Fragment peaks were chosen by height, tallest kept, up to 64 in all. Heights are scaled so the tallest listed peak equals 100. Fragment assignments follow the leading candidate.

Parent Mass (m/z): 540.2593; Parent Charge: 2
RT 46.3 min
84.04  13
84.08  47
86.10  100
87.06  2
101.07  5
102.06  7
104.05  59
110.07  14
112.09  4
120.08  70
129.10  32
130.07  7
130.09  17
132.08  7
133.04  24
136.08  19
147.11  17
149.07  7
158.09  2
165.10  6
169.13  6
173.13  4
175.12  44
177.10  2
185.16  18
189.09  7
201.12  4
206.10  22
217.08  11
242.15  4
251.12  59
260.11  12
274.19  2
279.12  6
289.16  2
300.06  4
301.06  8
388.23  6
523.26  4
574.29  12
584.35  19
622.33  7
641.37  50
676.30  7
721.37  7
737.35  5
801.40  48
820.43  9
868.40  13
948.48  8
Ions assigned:
| m/z | ion |
|---|---|
| 175.12 | y1 |
| 274.19 | y2 |
| 388.23 | y3 |
| 584.35 | y5 |
| 641.37 | y6 |
| 801.40 | y7 |
| 948.48 | y8 |
| 279.12 | b2 |
| 158.09 | y1-NH3 |
| 251.12 | a2 |
| 87.06 | N immonium |
| 104.05 | M immonium |
| 112.09 | R-NH3 immonium |
| 120.08 | F immonium |
| 133.04 | C(cam) immonium |
Interpretation: MFC[Carbamidomethyl]GPVNVR
Probability correct: 99%
PTMs: carbamidomethylation on C3; Intensity explained: 46%; Backbone bonds with an ion: 7 of 8; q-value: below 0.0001; Observed mass: 1078.504 Da; Residues whose order the peaks leave open: P5-V6

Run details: Sample source (organism): Arabidopsis thaliana. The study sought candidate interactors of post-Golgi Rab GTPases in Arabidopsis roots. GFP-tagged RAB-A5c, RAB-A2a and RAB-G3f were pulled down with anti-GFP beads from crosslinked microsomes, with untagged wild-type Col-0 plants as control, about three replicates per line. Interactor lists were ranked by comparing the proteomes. Sample details: strain: Col-0; material: roots; treatment: naphthyl acetic acid; dose: 5 µM; time: 3 days after treatment (17 days growth); medium: 0.3x Murashige and Skoog, 1% sucrose, liquid; extract: anti-GFP co-immunoprecipitation of crosslinked microsomes. Digest: trypsin. What were the spectra measured on? Q Exactive.